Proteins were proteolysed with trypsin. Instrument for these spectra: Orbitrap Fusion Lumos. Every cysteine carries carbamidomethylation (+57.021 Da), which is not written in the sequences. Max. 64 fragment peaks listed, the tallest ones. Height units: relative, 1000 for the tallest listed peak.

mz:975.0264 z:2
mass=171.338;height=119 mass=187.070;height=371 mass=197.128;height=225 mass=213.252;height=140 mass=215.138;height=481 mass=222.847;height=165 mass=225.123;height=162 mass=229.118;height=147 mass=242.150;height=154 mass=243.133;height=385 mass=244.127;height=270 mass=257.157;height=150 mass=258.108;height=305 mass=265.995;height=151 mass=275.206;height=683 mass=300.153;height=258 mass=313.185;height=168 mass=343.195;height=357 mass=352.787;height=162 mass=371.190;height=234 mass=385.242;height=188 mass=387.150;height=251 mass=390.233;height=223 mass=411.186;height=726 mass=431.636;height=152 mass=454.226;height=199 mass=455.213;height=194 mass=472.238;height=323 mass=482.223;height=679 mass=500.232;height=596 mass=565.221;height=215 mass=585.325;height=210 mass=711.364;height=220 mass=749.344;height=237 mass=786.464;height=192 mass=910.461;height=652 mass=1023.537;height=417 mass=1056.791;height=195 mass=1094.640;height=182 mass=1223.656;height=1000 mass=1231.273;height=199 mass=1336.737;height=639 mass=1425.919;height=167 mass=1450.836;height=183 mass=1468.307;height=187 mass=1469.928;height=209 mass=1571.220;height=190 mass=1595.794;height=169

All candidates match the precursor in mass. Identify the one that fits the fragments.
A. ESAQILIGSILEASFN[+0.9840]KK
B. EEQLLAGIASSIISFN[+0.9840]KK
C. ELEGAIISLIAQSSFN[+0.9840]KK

ELEGAIISLIAQSSFN[+0.9840]KK, listed as C. For the b and y ions, the match counts are 2 for A, 5 for B and 9 for C.

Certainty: firm
Matched peaks: internal EG at 187.070; a2 at 215.138; b2-H2O at 225.123; internal GAI at 242.150; b2 at 243.133; internal N[+0.9840]K at 244.127; internal EGA at 258.108; y2 at 275.206; internal LEG at 300.153; internal IAQ at 313.185; internal LEGA at 371.190; internal AIIS at 385.242; y3 at 390.233; b4-H2O at 411.186; a5 at 472.238; b5-H2O at 482.223; b5 at 500.232; y6 at 711.364; y8 at 910.461; y9 at 1023.537; y11 at 1223.656; y12 at 1336.737